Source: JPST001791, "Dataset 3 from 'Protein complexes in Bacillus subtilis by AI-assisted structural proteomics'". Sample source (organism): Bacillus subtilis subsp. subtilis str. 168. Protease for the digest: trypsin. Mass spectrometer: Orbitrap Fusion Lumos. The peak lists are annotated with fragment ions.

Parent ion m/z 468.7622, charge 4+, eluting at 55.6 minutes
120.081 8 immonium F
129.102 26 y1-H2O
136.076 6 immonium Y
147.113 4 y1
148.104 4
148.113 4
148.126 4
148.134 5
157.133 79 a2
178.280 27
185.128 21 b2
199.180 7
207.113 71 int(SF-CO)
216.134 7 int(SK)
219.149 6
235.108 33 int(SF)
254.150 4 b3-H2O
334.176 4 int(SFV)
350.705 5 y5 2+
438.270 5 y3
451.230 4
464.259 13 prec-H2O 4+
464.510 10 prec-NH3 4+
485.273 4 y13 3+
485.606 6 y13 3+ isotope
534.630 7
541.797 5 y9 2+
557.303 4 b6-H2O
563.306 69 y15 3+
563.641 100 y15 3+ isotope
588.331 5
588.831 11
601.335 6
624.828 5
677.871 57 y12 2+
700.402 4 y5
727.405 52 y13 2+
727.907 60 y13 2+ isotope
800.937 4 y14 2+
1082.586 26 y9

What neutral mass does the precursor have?
Computed: 1871.020 Da. Method: (m/z − 1.00728) × 4.

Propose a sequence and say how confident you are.
AISFVGSKPVGEYVYKK
Match probability: 0.98
Close rivals: none

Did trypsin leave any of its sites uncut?
The count is 1, after K16.

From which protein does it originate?
Malonate-semialdehyde dehydrogenase (iolA, P42412), residues 223 to 239.

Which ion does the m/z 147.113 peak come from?
Peak at m/z 147.113, assigned y1: the last residue (K), charge 1+.

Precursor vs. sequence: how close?
Theoretical m/z 468.7621; mass error +0.2 ppm.